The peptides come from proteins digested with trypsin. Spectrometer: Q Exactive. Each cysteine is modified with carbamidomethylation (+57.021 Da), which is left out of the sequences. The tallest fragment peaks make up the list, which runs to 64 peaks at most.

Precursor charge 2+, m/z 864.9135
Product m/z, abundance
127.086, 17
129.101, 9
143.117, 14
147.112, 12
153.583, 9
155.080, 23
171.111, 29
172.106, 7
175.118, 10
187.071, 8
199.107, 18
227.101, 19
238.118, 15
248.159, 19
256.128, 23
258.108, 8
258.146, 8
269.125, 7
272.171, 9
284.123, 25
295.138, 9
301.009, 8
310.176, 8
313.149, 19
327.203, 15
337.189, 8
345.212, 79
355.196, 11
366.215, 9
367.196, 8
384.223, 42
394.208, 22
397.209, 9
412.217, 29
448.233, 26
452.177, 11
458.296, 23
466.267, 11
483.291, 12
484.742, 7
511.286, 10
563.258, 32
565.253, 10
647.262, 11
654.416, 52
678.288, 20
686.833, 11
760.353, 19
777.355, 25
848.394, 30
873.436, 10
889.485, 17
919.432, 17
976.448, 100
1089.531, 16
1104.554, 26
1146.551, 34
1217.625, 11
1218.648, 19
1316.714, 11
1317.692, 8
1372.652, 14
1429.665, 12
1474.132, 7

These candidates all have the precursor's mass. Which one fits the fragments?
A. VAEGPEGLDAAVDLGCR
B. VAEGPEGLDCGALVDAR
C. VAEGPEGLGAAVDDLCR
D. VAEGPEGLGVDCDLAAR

Choose C, VAEGPEGLGAAVDDLCR. Matched b and y ions by option: 8 for A, 8 for B, 14 for C and 9 for D.

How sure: confident
Peak annotations:
ion	m/z
y1	175.118
y3	448.233
y4	563.258
y5	678.288
y6	777.355
y7	848.394
y8	919.432
y9	976.448
y10	1089.531
y11	1146.551
y13	1372.652
y13²⁺	686.833
y14	1429.665
b2	171.111
b6-H2O	565.253
a2	143.117
AEG internal	258.108
EGP internal	284.123
PEGL internal	397.209
Looks chimeric with: GPTGVVIGYDDPVLPTK, 2+, precursor 864.46. Ions: y1 147.112, b2 155.080, y2 248.159, b3 256.128, b4 313.149, y3 345.212, b5 412.217, y4 458.296, b6 511.286, y6 654.416, y10 1104.554, y12 1316.714